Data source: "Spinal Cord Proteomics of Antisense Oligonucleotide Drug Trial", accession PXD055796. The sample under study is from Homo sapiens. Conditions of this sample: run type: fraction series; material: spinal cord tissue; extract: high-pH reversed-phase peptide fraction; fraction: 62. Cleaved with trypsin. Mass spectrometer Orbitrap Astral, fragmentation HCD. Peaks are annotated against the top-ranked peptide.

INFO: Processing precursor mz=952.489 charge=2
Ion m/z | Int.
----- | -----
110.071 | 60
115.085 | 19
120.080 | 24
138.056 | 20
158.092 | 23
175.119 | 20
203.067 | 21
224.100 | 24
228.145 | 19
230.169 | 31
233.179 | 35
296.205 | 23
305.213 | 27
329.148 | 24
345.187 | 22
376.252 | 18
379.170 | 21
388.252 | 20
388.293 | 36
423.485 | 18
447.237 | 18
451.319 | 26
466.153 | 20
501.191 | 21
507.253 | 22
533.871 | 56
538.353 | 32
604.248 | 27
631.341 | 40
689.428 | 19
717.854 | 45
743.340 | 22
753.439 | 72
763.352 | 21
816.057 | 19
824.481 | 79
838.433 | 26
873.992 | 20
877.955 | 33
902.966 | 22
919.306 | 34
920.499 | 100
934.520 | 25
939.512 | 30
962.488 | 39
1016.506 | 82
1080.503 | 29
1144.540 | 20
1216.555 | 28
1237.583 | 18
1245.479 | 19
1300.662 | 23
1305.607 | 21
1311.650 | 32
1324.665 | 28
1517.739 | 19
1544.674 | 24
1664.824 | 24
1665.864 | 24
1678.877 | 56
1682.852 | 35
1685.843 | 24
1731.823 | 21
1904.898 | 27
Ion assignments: 305.213 tag ion | 451.319 y1 | 538.353 y2 | 631.341 b3-CH4SO | 717.854 y11-H2O++ | 753.439 y4 | 824.481 y5 | 939.512 y6 | 1080.503 b7 | 1324.665 y10
ID: [TMTpro]-M[Oxidation]QDGNVDASQSK[TMTpro] [confident]
PTMs: a TMTpro tag on the N-terminus, oxidation on M1 and a TMTpro tag on K12
Calculated monoisotopic mass: 1902.9602 Da
Share of listed intensity explained: 21%
Bonds covered: 6 of 11
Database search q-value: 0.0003
Taxon: Homo sapiens
Neutral mass: 1902.963 Da
Order taken from the database: M1-Q2, D3-V6, S9-Q10